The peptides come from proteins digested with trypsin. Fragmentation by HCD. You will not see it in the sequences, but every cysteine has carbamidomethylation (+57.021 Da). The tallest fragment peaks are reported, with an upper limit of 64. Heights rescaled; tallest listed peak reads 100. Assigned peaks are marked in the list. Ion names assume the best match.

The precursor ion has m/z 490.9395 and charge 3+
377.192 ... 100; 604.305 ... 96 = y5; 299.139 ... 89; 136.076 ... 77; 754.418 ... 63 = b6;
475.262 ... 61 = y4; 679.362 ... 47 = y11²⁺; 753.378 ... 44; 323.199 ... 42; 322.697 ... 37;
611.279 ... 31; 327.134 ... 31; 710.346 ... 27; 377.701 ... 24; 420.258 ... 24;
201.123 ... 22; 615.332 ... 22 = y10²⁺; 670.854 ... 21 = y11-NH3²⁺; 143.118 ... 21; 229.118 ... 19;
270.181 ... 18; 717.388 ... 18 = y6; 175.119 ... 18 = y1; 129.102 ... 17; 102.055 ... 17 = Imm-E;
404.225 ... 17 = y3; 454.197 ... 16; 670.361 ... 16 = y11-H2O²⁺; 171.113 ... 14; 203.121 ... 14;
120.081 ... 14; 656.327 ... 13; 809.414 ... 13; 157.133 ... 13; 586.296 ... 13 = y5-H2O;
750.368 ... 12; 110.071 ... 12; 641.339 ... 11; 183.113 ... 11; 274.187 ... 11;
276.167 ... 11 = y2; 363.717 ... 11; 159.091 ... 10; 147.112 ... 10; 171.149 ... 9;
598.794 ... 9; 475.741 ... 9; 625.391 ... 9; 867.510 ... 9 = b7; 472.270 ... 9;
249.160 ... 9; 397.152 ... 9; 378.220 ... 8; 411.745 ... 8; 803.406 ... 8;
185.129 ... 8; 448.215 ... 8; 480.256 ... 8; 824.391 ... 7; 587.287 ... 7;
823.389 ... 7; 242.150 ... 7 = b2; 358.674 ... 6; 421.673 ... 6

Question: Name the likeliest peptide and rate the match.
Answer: IQRLNELEAQTR
Est. probability: 99%

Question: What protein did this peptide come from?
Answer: Lysine-specific demethylase 5B (KDM5B, Q9UGL1), residues 87 to 98; it is shared, with other genes numbering 1.

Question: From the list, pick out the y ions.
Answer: y1, y2, y3, y4, y5, y6, y10 and y11.